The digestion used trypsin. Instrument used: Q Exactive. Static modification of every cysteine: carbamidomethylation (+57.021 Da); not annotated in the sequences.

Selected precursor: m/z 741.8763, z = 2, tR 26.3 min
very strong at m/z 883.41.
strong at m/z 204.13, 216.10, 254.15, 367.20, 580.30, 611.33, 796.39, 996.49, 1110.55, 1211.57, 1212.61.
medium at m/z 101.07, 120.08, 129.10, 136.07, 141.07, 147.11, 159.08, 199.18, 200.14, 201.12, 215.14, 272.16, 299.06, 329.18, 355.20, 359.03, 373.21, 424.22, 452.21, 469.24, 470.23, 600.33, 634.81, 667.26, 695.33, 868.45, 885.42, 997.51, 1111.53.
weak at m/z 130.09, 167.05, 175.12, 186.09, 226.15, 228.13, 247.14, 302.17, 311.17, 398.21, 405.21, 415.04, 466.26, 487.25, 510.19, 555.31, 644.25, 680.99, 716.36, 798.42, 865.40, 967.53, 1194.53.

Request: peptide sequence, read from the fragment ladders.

Precursor m/z 741.8763, charge 2+, neutral mass 1481.738 Da.

We read the y series from the C-terminus, starting from water plus a proton (19.018):
y1 147.11: +128.09 = K
y2 204.13: +57.02 = G
y3 367.20: +163.07 = Y
y4 466.26: +99.06 = V
y? 580.30: +114.04 = tentatively N, or G + G
y? 695.33: +115.03 = D
y? 796.39: +101.06 = T
y? 883.41: +87.02 = S
y? 996.49: +113.08 = L/I
y? 1110.55: +114.06 = N
The whole peptide (MH+) lies 372.20 above the last y ion, matching residues left unassigned

With a proton (1.007) as the starting point, the b ladder from the N-terminus reads:
b2 159.08: +158.07 = a gap that fits A + S, or G + T (order open)
b3 272.16: +113.08 = L/I
b4 373.21: +101.05 = T
b5 487.25: +114.04 = N
b6 600.33: +113.08 = L/I

The steps fix [gap 158.07]LTNLSTD[gap 114.04]VYGK, where a mass stands for residues that they leave open. I and L are not distinguished.

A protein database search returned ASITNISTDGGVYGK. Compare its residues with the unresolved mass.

Gap 158.07 -> AS (158.069)
Gap 114.04 -> GG (114.043)
Whole peptide: calculated 1481.736 Da, measured 1481.738.

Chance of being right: 0.99
Annotation:
129.10	y1-H2O
130.09	y1-NH3
136.07	immonium Y
141.07	b2-H2O
147.11	y1
159.08	b2
200.14	int. NI-CO
201.12	int. SI
204.13	y2
215.14	int. IT
216.10	int. TN
228.13	int. NI
254.15	b3-H2O
272.16	b3
302.17	int. SIT
311.17	int. ITN-H2O
329.18	int. ITN
355.20	b4-H2O
367.20	y3
373.21	b4
466.26	y4
469.24	b5-H2O
470.23	b5-NH3
487.25	b5
580.30	y6
600.33	b6
695.33	y7
796.39	y8
865.40	y9-H2O
883.41	y9
885.42	b9-H2O
996.49	y10
1110.55	y11
1194.53	y12-NH3
1211.57	y12